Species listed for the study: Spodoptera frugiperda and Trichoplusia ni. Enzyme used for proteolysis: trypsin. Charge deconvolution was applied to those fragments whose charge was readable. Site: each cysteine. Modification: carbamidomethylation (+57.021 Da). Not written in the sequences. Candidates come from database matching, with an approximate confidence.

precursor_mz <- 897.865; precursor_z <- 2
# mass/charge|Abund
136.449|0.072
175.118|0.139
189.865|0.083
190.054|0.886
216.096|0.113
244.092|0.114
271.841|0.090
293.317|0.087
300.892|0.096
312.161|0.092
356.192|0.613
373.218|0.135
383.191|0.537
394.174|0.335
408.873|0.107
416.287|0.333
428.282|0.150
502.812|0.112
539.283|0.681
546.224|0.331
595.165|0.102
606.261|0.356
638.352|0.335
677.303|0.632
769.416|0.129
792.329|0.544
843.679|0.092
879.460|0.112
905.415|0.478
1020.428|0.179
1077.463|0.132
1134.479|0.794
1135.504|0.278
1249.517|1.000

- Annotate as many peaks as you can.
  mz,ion
175.118,y1 +R
606.261,y5
677.303,y6 +A
792.329,y7 +D
905.415,y8 +I
1020.428,y9 +D
1077.463,y10 +G
1134.479,y11 +G
1249.517,y12 +D
190.054,b1 +[Acetyl]-M[Oxidation]
546.224,b4 +ENL
216.096,int EN-CO
244.092,int EN

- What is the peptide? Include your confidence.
  1) [Acetyl]-M[Oxidation]ENLDGGDIDAGENMR (secure, 99%)

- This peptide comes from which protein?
  ascorbate ferrireductase (transmembrane) (LOC113508296, A0A7E5X1K1, Trichoplusia ni), residues 1 to 16.

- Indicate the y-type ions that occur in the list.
  y1, y5, y6, y7, y8, y9, y10, y11 and y12.

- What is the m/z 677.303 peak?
  m/z 677.303 corresponds to y6, i.e. the last 6 residues (AGENMR), charge 1+.

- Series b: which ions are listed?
  b1 and b4.